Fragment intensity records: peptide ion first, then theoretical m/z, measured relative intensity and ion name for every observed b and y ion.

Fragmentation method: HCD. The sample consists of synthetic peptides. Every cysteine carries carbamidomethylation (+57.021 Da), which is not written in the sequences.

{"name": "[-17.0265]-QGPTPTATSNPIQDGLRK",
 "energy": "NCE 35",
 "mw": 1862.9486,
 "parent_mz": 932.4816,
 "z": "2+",
 "ions": {"147.113": [20, "y1"], "266.114": [160, "b3"], "303.214": [80, "y2"], "367.161": [519, "b4"], "416.298": [30, "y3"], "464.214": [90, "b5"], "473.319": [899, "y4"], "520.796": [20, "y9++"], "564.312": [20, "y10++"], "565.262": [210, "b6"], "588.346": [210, "y5"], "614.836": [30, "y11++"], "636.299": [80, "b7"], "650.354": [60, "y12++"], "700.878": [30, "y13++"], "716.405": [250, "y6"], "737.346": [60, "b8"], "749.405": [350, "y14++"], "829.489": [70, "y7"], "926.542": [999, "y8"], "1040.585": [270, "y9"], "1127.617": [519, "y10"], "1228.664": [629, "y11"], "1299.702": [400, "y12"], "1400.749": [160, "y13"], "1497.802": [380, "y14"], "1598.850": [20, "y15"]}}

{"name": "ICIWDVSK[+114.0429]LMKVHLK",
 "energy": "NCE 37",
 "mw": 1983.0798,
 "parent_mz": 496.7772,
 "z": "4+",
 "ions": {"147.113": [350, "y1"], "260.197": [310, "y2"], "274.122": [999, "b2"], "387.206": [290, "b3"], "397.256": [300, "y3"], "496.324": [160, "y4"], "555.844": [130, "y8++"], "573.285": [80, "b4"], "599.360": [480, "y9++"], "624.419": [140, "y5"], "648.895": [160, "y10++"], "688.312": [150, "b5"], "706.408": [190, "y11++"], "755.460": [330, "y6"], "799.448": [190, "y12++"], "868.544": [430, "y7"], "1110.682": [90, "y8"], "1197.714": [100, "y9"]}}

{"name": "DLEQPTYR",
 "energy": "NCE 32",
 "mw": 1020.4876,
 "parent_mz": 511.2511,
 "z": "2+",
 "ions": {"175.119": [90, "y1"], "229.118": [290, "b2"], "268.645": [90, "y4++"], "338.182": [50, "y2"], "358.161": [110, "b3"], "439.230": [50, "y3"], "486.219": [10, "b4"], "536.283": [999, "y4"], "664.341": [260, "y5"], "793.384": [350, "y6"]}}

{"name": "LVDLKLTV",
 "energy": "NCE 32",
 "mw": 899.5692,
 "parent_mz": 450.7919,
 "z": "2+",
 "ions": {"118.086": [143, "y1"], "213.160": [530, "b2"], "219.134": [143, "y2"], "328.187": [245, "b3"], "332.218": [41, "y3"], "441.271": [20, "b4"], "460.313": [377, "y4"], "569.366": [265, "b5"], "573.397": [255, "y5"], "682.450": [51, "b6"], "688.424": [999, "y6"], "783.497": [41, "b7"], "787.492": [306, "y7"]}}

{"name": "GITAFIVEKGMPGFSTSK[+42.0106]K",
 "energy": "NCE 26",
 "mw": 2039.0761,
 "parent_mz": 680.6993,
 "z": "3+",
 "ions": {"147.113": [70, "y1"], "171.113": [160, "b2"], "272.160": [140, "b3"], "317.218": [50, "y2"], "343.198": [80, "b4"], "404.250": [30, "y3"], "447.240": [999, "y8++"], "490.266": [80, "b5"], "505.298": [50, "y4"], "508.792": [60, "b10++"], "592.330": [150, "y5"], "603.350": [90, "b6"], "605.318": [150, "y11++"], "669.840": [160, "y12++"], "702.419": [50, "b7"], "719.374": [539, "y13++"], "739.398": [90, "y6"], "775.916": [749, "y14++"], "796.420": [150, "y7"], "849.450": [909, "y15++"], "884.969": [400, "y16++"], "893.473": [879, "y8"], "935.493": [739, "y17++"], "1016.578": [340, "b10"], "1024.513": [20, "y9"], "1081.535": [160, "y10"], "1147.618": [300, "b11"], "1209.630": [30, "y11"], "1338.672": [20, "y12"]}}

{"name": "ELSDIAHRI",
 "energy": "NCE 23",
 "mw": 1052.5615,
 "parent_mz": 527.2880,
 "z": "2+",
 "ions": {"132.102": [40, "y1"], "243.134": [290, "b2"], "288.203": [150, "y2"], "305.195": [70, "y5++"], "330.166": [50, "b3"], "362.709": [70, "y6++"], "406.225": [569, "y7++"], "425.262": [330, "y3"], "445.193": [210, "b4"], "461.741": [430, "b8++"], "462.767": [250, "y8++"], "496.299": [719, "y4"], "558.277": [90, "b5"], "609.383": [290, "y5"], "629.314": [50, "b6"], "724.410": [230, "y6"], "766.373": [90, "b7"], "811.442": [999, "y7"], "922.474": [20, "b8"], "924.526": [30, "y8"]}}

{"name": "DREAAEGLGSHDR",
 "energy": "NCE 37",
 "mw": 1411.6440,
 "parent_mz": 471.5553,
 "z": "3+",
 "ions": {"175.119": [320, "y1"], "214.106": [170, "y3++"], "257.622": [110, "y4++"], "272.135": [60, "b2"], "286.133": [160, "y5++"], "290.146": [140, "y2"], "336.651": [20, "b6++"], "342.675": [40, "y6++"], "371.186": [30, "y7++"], "401.178": [80, "b3"], "427.205": [190, "y3"], "472.215": [230, "b4"], "514.237": [200, "y4"], "543.252": [440, "b5"], "571.258": [999, "y5"], "672.295": [170, "b6"], "684.342": [80, "y6"], "729.316": [679, "b7"], "741.364": [140, "y7"], "842.400": [20, "b8"], "870.406": [20, "y8"], "899.422": [30, "b9"]}}

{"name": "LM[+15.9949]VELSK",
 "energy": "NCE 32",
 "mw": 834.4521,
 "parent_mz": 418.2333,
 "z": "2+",
 "ions": {"147.113": [380, "y1"], "234.145": [589, "y2"], "261.127": [300, "b2"], "347.229": [470, "y3"], "360.195": [80, "b3"], "361.691": [40, "y6++"], "476.271": [410, "y4"], "489.238": [110, "b4"], "575.340": [999, "y5"], "722.375": [549, "y6"]}}

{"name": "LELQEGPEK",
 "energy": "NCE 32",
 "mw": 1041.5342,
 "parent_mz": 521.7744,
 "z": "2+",
 "ions": {"147.113": [170, "y1"], "243.134": [629, "b2"], "356.218": [20, "b3"], "373.208": [120, "y3"], "400.711": [90, "y7++"], "430.230": [350, "y4"], "559.272": [290, "y5"], "687.331": [260, "y6"], "800.415": [999, "y7"], "929.457": [320, "y8"]}}

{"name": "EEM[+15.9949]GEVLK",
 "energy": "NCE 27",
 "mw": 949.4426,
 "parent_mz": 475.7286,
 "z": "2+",
 "ions": {"147.113": [579, "y1"], "259.092": [90, "b2"], "260.197": [799, "y2"], "346.686": [519, "y6++"], "359.265": [450, "y3"], "406.128": [20, "b3"], "411.207": [60, "y7++"], "488.308": [100, "y4"], "545.329": [999, "y5"], "592.192": [20, "b5"], "691.260": [10, "b6"], "692.365": [440, "y6"], "821.407": [30, "y7"]}}

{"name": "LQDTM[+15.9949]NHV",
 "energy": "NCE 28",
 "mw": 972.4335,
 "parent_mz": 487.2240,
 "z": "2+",
 "ions": {"242.150": [390, "b2"], "255.145": [100, "y2"], "357.177": [100, "b3"], "369.188": [100, "y3"], "617.271": [90, "y5"], "732.298": [999, "y6"], "860.357": [140, "y7"]}}

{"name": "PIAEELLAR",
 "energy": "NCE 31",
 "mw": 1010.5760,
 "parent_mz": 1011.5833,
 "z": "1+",
 "ions": {"175.119": [699, "y1"], "211.144": [100, "b2"], "246.156": [110, "y2"], "282.181": [250, "b3"], "359.240": [120, "y3"], "411.224": [290, "b4"], "472.324": [639, "y4"], "540.266": [699, "b5"], "601.367": [659, "y5"], "653.350": [999, "b6"], "766.435": [420, "b7"], "837.472": [220, "b8"], "914.531": [90, "y8"]}}

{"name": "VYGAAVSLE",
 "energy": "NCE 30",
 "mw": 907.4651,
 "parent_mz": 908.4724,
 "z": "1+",
 "ions": {"148.060": [60, "y1"], "261.145": [120, "y2"], "263.139": [120, "b2"], "320.160": [270, "b3"], "348.177": [90, "y3"], "391.198": [290, "b4"], "447.245": [60, "y4"], "462.235": [999, "b5"], "518.282": [40, "y5"], "561.303": [160, "b6"], "648.335": [50, "b7"], "761.419": [30, "b8"]}}